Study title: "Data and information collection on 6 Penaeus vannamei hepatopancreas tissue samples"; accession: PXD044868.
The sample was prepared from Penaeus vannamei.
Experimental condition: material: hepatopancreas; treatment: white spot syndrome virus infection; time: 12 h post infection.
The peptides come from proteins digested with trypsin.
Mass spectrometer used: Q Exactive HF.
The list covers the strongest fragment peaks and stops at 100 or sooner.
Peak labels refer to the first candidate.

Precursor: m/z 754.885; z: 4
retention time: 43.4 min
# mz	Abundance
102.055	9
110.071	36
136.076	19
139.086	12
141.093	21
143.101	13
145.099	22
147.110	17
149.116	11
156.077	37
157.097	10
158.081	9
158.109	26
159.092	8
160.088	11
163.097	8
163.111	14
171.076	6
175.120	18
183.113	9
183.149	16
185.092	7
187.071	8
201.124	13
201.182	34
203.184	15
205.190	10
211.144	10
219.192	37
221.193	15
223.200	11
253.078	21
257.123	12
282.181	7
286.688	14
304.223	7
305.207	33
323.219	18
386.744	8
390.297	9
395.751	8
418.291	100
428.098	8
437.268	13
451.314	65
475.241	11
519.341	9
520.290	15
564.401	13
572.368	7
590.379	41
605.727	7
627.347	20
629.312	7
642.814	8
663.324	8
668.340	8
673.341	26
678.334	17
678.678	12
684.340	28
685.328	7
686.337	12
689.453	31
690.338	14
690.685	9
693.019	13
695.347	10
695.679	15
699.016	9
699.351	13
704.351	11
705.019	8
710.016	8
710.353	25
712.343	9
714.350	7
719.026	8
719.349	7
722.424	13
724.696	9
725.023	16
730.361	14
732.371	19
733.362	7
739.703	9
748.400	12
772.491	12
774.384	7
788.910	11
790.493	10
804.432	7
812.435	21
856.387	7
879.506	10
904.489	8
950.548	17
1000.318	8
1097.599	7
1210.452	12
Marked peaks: 451.314 y1 +K(itraq8) | 564.401 y2 +I | 879.506 y5 +GEE | 950.548 y6 +A | 1097.599 y7 +F | 732.371 y11++ | 788.910 y12++ +I | 418.291 b1 +(itraq8)-I | 519.341 b2 +T | 590.379 b3 +A | 689.453 b4 +V | 790.493 b5 +T | 695.347 y10-NH3++ | 572.368 b3-H2O | 772.491 b5-H2O | 390.297 a1 | 102.055 imm E | 110.071 imm H
Best hit: (itraq8)-ITAVTTSGEEM(ox)IGDGHFAGEEIK(itraq8)
Confidence in the match: confident, 99%
Molecular formula: C116[13C]14H210N32[15N]2O45S
Monoisotopic mass: 3015.5320 Da
Share of listed intensity explained: 28%
Bond coverage: 12 of 22
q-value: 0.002
Protein: Spectrin alpha chain (C7M84_018870, A0A3R7LUE4)
Location: 844-866
Observed mass: 3015.511 Da